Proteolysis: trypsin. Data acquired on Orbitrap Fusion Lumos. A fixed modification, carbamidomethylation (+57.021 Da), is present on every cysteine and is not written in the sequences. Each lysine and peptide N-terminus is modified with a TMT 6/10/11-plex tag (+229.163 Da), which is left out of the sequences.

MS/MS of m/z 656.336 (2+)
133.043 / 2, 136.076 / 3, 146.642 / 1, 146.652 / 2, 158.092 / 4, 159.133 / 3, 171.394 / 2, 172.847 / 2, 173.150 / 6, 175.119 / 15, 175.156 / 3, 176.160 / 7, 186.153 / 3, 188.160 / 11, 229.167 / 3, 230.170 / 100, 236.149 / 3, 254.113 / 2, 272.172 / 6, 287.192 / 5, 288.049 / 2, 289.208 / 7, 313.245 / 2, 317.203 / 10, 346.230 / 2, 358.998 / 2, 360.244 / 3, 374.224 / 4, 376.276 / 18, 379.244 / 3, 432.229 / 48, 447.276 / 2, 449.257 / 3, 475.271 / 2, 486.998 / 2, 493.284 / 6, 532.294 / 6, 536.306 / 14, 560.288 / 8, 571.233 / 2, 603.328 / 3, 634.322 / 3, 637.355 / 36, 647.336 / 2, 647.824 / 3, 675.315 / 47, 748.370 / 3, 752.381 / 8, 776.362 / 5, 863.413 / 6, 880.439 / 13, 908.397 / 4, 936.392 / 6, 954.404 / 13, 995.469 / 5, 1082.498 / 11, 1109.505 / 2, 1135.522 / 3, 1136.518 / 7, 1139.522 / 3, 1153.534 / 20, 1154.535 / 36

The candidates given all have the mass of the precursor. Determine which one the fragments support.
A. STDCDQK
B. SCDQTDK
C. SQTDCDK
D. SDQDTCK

Candidate D, SDQDTCK. Match counts for b and y ions: 4 for A, 4 for B, 4 for C and 12 for D.

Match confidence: very high
Fragment matches:
133.04: immonium C(cam)
230.17: whole tag
289.21: a1
317.20: b1
376.28: y1
432.23: b2
532.29: a3
536.31: y2
560.29: b3
637.36: y3
647.34: precursor-H2O 2+
647.82: precursor-NH3 2+
675.32: b4
748.37: a5
752.38: y4
776.36: b5
863.41: y5-NH3
880.44: y5
908.40: a6
936.39: b6
995.47: y6